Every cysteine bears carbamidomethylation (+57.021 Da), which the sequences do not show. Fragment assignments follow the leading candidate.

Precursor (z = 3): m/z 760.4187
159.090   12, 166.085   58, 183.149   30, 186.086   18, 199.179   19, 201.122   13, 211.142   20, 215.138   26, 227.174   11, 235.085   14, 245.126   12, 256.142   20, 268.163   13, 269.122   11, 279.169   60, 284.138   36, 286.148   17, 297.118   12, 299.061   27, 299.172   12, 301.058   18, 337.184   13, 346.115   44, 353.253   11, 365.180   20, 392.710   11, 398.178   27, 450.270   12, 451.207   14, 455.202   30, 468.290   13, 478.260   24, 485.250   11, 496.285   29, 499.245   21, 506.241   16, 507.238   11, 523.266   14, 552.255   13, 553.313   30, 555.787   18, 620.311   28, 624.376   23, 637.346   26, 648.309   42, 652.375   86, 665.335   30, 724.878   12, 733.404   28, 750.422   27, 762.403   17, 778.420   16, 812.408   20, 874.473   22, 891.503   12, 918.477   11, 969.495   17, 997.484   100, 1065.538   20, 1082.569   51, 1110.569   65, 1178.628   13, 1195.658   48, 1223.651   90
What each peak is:
y1+ 166.085
y2+ 279.169
b2+ 286.148
b4+ 496.285
b6+ 652.375
b7+ 812.408
b9+ 997.484
b9++ 499.245
b10+ 1110.569
b10++ 555.787
b11+ 1223.651
b2-NH3+ 269.122
a4+ 468.290
a6+ 624.376
a9+ 969.495
a10+ 1082.569
a11+ 1195.658
int PIG 268.163
int GQI 299.172
int CGQ 346.115
int PWN 398.178
int PWNG 455.202
int PWNGP 552.255
int PWNGPL 665.335
imm. W 159.090
Candidates:
* REPIGVCGQIIPWNGPLIIF | 99%
Elemental formula: C107H167N27O26S | Calculated mass: 2278.2296 Da | Intensity explained: 55% | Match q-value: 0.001 | Termini: one end was not made by the enzyme

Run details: Protease: trypsin. Precursor fragmentation: HCD.